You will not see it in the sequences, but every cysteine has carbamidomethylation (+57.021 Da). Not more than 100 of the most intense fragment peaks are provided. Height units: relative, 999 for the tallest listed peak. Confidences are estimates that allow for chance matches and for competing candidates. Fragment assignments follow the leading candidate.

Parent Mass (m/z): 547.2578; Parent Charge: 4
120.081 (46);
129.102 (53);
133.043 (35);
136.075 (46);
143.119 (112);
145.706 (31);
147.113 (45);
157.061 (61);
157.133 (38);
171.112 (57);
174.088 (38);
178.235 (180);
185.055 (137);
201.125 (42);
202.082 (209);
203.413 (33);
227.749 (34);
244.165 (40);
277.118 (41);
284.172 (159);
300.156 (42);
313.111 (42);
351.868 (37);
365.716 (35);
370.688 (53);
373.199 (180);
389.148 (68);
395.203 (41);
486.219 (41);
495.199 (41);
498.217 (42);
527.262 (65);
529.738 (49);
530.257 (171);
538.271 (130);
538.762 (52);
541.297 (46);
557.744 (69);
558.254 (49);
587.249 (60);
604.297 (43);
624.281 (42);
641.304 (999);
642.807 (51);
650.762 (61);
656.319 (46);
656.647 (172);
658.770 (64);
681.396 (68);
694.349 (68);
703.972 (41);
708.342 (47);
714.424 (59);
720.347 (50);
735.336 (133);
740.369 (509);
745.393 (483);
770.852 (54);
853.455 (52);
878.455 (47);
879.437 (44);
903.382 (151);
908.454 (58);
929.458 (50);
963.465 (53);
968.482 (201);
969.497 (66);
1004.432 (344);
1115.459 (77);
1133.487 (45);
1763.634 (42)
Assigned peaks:
147.11	y1
284.17	y2
527.26	y4
641.30	y5
740.37	y6
370.69	y6^2
853.46	y7
968.48	y8
720.35	y12^2
202.08	b2
129.10	y1-H2O
395.20	y3-NH3
185.06	b2-NH3
313.11	b3-NH3
658.77	b11-NH3^2
174.09	a2
389.15	internal-CLD
495.20	internal-NDQH
587.25	internal-PTCLD
133.04	imm C(cam)
ID: SNQTCRPTCLDIVNDQHK
Chance of being right: 0.99
Modified residues: only the fixed ones
Error: +0.8 ppm
Matched intensity: 42%
Backbone bonds with an ion: 9 of 17
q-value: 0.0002
Precursor neutral mass: 2185.002 Da
Stretches of unproven order: S1-N2, Q3-R6, P7-L10, D15-Q16

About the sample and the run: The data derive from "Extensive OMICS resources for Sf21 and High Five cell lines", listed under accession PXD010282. The study covers Spodoptera frugiperda and Trichoplusia ni. The sample: strain: High Five; material: cells; extract: tryptic peptides, high pH reversed-phase prefractionated; method: MaxQuant Andromeda peak list, HCD FTMS. Enzyme used for proteolysis: trypsin. Multiply charged fragments may be listed at their singly charged m/z, since the data were charge-deconvoluted.